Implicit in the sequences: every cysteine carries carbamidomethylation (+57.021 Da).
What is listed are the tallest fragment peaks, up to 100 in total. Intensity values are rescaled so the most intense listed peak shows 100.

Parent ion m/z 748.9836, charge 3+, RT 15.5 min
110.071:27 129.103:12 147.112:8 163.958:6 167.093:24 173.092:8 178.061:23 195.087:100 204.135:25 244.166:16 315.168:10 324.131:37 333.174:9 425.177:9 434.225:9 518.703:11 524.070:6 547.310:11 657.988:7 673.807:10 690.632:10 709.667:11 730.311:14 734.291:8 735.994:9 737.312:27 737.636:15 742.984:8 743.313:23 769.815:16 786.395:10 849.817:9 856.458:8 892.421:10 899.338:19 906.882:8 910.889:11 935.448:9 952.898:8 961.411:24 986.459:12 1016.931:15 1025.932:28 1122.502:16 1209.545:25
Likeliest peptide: GHETSGNTDHSTENACLTEGK, probability 99%
Precursor mass error: -2.6 ppm; Cleavages seen: 14 of 20; Protein match: Tectonin beta-propeller repeat-containing protein 1 (Tecpr1, Q80VP0); Residues: 448-468; Observed mass: 2243.929 Da; Residues the ladder does not order: G1-H2, S5-D9, T12-E13
Fragment ions: 147.112 is y1 +K; 204.135 is y2 +G; 333.174 is y3 +E; 167.093 is y3++; 434.225 is y4 +T; 547.310 is y5 +L; 892.421 is y8 +NAC; 1122.502 is y10 +TE; 1209.545 is y11 +S; 673.807 is y12++ +H; 910.889 is y17++; 961.411 is y18++ +T; 1025.932 is y19++ +E; 195.087 is b2 +GH; 324.131 is b3 +E; 425.177 is b4 +T; 899.338 is b9; 518.703 is b10++ +H; 734.291 is b14++; 769.815 is b15++ +A; 849.817 is b16++ +C; 129.103 is y1-H2O; 315.168 is y3-H2O; 952.898 is y18-NH3++; 1016.931 is y19-H2O++; 742.984 is p-H2O+++; 743.313 is p-NH3+++; 110.071 is imm. H

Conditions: Species in the dataset: Homo sapiens and Mus musculus. Conditions of this sample: strain: C57BL/6; material: cerebellum; genotype: wild type; extract: whole tissue lysate (8 M urea); method: Orbitrap Exploris 480. Proteolytic enzyme: trypsin. How were the ions fragmented? By HCD.